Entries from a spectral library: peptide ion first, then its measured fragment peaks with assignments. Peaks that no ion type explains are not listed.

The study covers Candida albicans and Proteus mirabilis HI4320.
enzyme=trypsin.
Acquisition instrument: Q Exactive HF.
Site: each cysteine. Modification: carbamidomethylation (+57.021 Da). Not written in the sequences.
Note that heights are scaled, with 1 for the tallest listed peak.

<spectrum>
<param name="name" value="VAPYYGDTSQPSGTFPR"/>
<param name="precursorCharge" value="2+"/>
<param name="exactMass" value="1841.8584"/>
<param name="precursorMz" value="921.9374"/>
<productMz>120.081 136.076 141.102 143.118 169.097 171.113 175.119 233.129 255.145 261.124 268.165 272.172 299.139 327.133 332.162 336.119 419.241 424.185 481.208 490.234 577.309 596.236 664.337 743.390 744.370 761.395 872.434 889.453 976.489 1077.532 1192.560 1231.562 1232.545 1249.582 1412.643 1575.707</productMz>
<int>0.02 0.34 0.04 0.06 0.06 0.11 0.09 1.00 0.08 0.57 0.05 0.13 0.08 0.04 0.05 0.04 0.08 0.13 0.05 0.03 0.05 0.09 0.05 0.03 0.05 0.70 0.06 0.12 0.21 0.27 0.11 0.03 0.03 0.43 0.35 0.10</int>
<label>"imm. F" "imm. Y" "int AP-CO" "a2" "int AP" "b2" "y1" "int PY-CO" "y2-NH3" "int PY" "b3" "y2" "int YY-CO" "int YY" "int APY" "int YGD" "y3" "int PYY" "int PYYG" "int PSGTF" "y5" "int PYYGD" "y6" "y7-H2O" "y7-NH3" "y7" "y8-NH3" "y8" "y9" "y10" "y11" "y12-H2O" "y12-NH3" "y12" "y13" "y14"</label>
</spectrum>
Est. probability: 99%

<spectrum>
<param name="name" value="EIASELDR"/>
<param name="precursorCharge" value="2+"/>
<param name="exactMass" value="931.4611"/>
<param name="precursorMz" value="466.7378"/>
<productMz>158.092 175.119 215.138 225.124 243.134 270.108 273.117 288.117 290.148 386.202 403.229 458.224 532.271 619.304 672.331 690.341</productMz>
<int>0.09 0.78 1.00 0.12 0.10 0.14 0.17 0.22 0.11 0.11 0.41 0.06 0.24 0.47 0.12 0.75</int>
<label>"y1-NH3" "y1" "a2" "b2-H2O" "b2" "int ASE-H2O" "y2-NH3" "int ASE" "y2" "y3-NH3" "y3" "precursor-NH3++" "y4" "y5" "y6-H2O" "y6"</label>
</spectrum>
Est. probability: 99%

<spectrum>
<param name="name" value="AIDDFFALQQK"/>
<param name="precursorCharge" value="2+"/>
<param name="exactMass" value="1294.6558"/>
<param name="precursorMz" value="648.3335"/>
<productMz>120.081 129.103 130.087 147.113 157.134 185.129 191.119 201.124 219.113 229.119 235.110 242.151 257.162 258.145 263.105 275.172 300.156 344.144 366.182 378.129 385.220 386.205 403.235 516.318 587.352 734.425</productMz>
<int>0.57 0.18 0.07 0.12 1.00 0.18 0.05 0.15 0.07 0.22 0.05 0.07 0.10 0.12 0.05 0.09 0.05 0.05 0.08 0.16 0.14 0.21 0.07 0.14 0.16 0.07</int>
<label>"imm. F" "y1-H2O" "y1-NH3" "y1" "a2" "b2" "int FA-CO" "int ID-CO" "int FA" "int ID" "int DF-CO" "int LQ" "y2-H2O" "y2-NH3" "int DF" "y2" "b3" "int IDD" "int FFA" "int DDF" "y3-H2O" "y3-NH3" "y3" "y4" "y5" "y6"</label>
</spectrum>
Est. probability: 99%